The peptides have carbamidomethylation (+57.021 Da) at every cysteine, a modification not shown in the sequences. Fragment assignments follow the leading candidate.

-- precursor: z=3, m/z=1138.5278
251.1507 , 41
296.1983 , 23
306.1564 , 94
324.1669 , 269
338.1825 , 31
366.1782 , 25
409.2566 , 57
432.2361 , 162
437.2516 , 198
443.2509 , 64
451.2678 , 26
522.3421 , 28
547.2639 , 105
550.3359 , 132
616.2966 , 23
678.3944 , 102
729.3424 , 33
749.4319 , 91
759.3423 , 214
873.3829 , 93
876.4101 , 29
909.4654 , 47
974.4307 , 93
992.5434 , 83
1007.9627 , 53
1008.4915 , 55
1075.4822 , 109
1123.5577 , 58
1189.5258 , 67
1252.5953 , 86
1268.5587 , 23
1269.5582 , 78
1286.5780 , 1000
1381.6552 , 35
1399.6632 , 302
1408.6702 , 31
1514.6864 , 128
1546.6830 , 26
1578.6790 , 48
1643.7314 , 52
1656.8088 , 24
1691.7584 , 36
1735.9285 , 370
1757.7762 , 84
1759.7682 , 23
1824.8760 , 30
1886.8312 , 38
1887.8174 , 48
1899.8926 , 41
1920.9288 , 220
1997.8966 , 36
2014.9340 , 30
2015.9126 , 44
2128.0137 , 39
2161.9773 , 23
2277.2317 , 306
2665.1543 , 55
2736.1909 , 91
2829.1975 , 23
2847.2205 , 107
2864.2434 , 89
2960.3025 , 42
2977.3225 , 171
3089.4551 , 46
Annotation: internal HL = 251.1507, b3-H2O = 306.1564, b3 = 324.1669, internal SHL = 338.1825, a4 = 409.2566, y3 = 432.2361, b4 = 437.2516, internal SHLL = 451.2678, a5 = 522.3421, y4 = 547.2639, b5 = 550.3359, b6 = 678.3944, b7 = 749.4319, y6 = 759.3423, y7 = 873.3829, b8 = 909.4654, y8 = 974.4307, b17++ = 1007.9627, y9 = 1075.4822, b10 = 1123.5577, y10 = 1189.5258, b11 = 1252.5953, y11-H2O = 1268.5587, y11-NH3 = 1269.5582, y11 = 1286.5780, b12-H2O = 1381.6552, b12 = 1399.6632, y13 = 1514.6864, y14 = 1643.7314, b14 = 1656.8088, y15 = 1757.7762, y16 = 1886.8312, b16 = 1899.8926, b17-NH3 = 1997.8966, b17 = 2014.9340, b18 = 2128.0137, y18 = 2161.9773, y22 = 2665.1543, y23 = 2736.1909, y24-NH3 = 2847.2205, y24 = 2864.2434, y25-NH3 = 2960.3025, y25 = 2977.3225
Proposed peptide: VSHLLQACVDEFKENEDLPNTTNPDDWAR
Confidence: confident, 99%
Next best: n/a
Mods: only the fixed ones
Error: -0.4 ppm
Bond coverage: 22 of 28
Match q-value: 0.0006
Taxon: Streptomyces rimosus
Neutral mass: 3412.562 Da

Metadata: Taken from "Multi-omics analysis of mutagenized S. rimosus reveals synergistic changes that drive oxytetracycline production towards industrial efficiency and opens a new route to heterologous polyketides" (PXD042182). organism=Streptomyces rimosus subsp. rimosus. Recorded for this sample: material: cells. Enzyme: trypsin. The instrument used was Q Exactive HF. Charge deconvolution was applied to those fragments whose charge was readable.